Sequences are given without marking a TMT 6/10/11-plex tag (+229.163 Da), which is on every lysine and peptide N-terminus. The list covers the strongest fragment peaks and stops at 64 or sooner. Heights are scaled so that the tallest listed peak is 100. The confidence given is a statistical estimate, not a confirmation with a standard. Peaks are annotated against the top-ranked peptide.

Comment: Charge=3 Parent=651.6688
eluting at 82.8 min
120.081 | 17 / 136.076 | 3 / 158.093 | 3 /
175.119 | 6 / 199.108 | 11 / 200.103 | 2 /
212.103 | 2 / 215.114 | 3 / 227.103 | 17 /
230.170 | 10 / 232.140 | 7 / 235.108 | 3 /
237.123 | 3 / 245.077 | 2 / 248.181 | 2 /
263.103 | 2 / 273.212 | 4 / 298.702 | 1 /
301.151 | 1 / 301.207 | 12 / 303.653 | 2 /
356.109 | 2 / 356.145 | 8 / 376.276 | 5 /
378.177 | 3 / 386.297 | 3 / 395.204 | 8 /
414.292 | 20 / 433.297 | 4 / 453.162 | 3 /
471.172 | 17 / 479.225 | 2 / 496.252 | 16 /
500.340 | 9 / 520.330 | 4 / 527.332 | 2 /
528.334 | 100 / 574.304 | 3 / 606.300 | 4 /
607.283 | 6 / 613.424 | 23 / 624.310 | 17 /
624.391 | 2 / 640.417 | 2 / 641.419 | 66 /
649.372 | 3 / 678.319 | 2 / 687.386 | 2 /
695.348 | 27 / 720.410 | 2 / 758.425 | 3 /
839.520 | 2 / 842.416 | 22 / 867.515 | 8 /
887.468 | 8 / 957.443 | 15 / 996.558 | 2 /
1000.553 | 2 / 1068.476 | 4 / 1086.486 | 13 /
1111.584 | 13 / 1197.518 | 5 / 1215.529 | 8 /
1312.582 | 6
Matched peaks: y1 +R = 175.119; y2 +G = 232.140; y3 +Y = 395.204; y4 +T = 496.252; y5 +Q = 624.310; y6 +A = 695.348; y7 +F = 842.416; y8 +D = 957.443; y8 2+ = 479.225; y9 +E = 1086.486; y10 +E = 1215.529; y11 +P = 1312.582; b1 +A = 301.207; b2 +L = 414.292; b3 +N = 528.334; b4 +L = 641.419; b6 +PE = 867.515; b7 +E = 996.558; b8 +D = 1111.584; y1-NH3 = 158.093; y2-NH3 = 215.114; y3-NH3 = 378.177; y5-H2O = 606.300; y5-NH3 = 607.283; y5-H2O 2+ = 303.653; y6-NH3 = 678.319; y9-H2O = 1068.476; y10-H2O = 1197.518; b4-NH3 = 624.391; a1 = 273.212; a2 = 386.297; a3 = 500.340; a4 = 613.424; a6 = 839.520; int. PE-CO = 199.108; int. AQ = 200.103; int. PE = 227.103; int. DF-CO = 235.108; int. ED = 245.077; int. DF = 263.103; int. AQT = 301.151; int. PEE = 356.145; int. PEED = 471.172; immonium F = 120.081; immonium Y = 136.076; tag ion = 230.170
Interpretation: ALNLPEEDFAQTYGR
P(correct): 99%
Modified residues: only the fixed ones
Molecular formula: C84[13C]4H134N21[15N]O28
Error: +0.2 ppm
Intensity explained: 91%
Backbone bonds with an ion: 14 of 14
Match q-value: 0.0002
Protein's organism: Drosophila melanogaster
Precursor neutral mass: 1951.985 Da

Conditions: Sample source (organism): Drosophila melanogaster. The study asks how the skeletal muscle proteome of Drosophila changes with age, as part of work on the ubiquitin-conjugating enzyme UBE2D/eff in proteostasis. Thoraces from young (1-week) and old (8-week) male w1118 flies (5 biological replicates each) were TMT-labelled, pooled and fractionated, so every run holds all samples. Sample conditions: run type: fraction series; strain: w1118; material: thorax (skeletal muscle), male; mixed conditions: age 1 week and 8 weeks; fraction: 13. The protease used was trypsin. The instrument in this experiment was Orbitrap Fusion; ions were fragmented by HCD.